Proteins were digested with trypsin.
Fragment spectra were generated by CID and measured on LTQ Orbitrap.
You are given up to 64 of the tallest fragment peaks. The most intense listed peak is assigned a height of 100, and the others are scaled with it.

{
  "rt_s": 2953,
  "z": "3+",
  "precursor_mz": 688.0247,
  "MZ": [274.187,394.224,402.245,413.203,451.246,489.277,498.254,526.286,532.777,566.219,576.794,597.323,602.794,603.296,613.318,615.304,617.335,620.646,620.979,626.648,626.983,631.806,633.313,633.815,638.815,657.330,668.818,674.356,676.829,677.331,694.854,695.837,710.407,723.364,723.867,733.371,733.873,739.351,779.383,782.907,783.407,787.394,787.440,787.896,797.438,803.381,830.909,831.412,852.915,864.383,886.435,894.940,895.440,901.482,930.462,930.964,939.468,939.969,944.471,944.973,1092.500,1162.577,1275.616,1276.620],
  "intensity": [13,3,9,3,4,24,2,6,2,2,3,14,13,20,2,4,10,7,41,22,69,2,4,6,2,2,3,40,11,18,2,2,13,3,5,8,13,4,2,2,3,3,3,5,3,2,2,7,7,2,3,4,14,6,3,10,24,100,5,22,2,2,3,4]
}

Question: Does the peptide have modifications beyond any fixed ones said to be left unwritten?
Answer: Nope.

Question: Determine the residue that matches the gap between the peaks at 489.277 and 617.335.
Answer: That is a gap of 128.058, so it matches glutamine (Q) (residue mass 128.059).

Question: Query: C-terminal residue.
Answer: Residue: arginine (R).

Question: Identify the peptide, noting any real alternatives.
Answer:
1. AIPSEVLSNSYNLGQSQVR (prob. 99%)

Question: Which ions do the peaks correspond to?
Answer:
274.187: y2
402.245: y3
489.277: y4
617.335: y5
674.356: y6
787.440: y7
394.224: y7++
901.482: y8
451.246: y8++
532.777: y9++
633.313: y11++
676.829: y12++
733.371: y13++
782.907: y14++
939.468: y17++
626.648: y17+++
498.254: b5
597.323: b6
710.407: b7
797.438: b8
1275.616: b12
657.330: y6-NH3
930.462: y17-H2O++
930.964: y17-NH3++
413.203: PSEV internal
526.286: PSEVL internal
613.318: PSEVLS internal
677.331: y12++ iso1
733.873: y13++ iso1
1276.620: b12 iso1